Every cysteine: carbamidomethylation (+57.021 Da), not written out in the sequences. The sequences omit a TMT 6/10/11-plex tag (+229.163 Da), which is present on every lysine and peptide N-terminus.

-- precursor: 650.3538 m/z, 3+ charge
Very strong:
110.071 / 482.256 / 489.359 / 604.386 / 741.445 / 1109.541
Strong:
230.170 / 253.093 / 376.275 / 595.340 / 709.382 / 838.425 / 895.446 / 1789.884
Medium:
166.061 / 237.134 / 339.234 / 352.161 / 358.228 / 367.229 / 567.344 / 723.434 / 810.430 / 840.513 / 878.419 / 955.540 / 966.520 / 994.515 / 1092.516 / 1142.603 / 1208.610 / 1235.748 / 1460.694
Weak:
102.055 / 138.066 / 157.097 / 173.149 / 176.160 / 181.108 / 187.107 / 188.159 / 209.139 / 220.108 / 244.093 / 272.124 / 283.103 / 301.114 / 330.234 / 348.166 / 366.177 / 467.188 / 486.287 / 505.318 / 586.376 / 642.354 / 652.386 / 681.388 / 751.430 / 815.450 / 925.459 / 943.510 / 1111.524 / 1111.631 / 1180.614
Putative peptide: HDINEGVDVHDLK [99%]
Modified residues: only the fixed ones
Mass error: -1.2 ppm
Cleavages seen: 12 of 12
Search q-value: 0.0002
Order not shown by the fragments: none
Fragment matches: imm(E) 102.06; imm(H) 110.07; internal GV 157.10; internal VH-CO 209.14; intact tag 230.17; internal VH 237.13; internal NE 244.09; internal HD 253.09; internal GVD 272.12; internal NEG-H2O 283.10; internal NEG 301.11; a1 339.23; internal DVH 352.16; internal HDL 366.18; b1 367.23; y1 376.28; internal DVHD 467.19; b2 482.26; y2 489.36; a3 567.34; y3-H2O 586.38; b3 595.34; y3 604.39; a4 681.39; b4 709.38; y4-H2O 723.43; y4 741.45; a5 810.43; b5 838.43; y5 840.51; b6-NH3 878.42; b6 895.45; y6 955.54; a7 966.52; b7 994.52; b8-NH3 1092.52; b8 1109.54; y8 1111.63; a9 1180.61; b9 1208.61; b11 1460.69

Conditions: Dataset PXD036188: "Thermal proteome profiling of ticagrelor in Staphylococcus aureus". The sample material stems from Staphylococcus aureus. Conditions of this sample: tmt mix: ticagrelor doses and temperatures (2D thermal proteome profiling). Digestion: trypsin. Mass spectrometer: Q Exactive.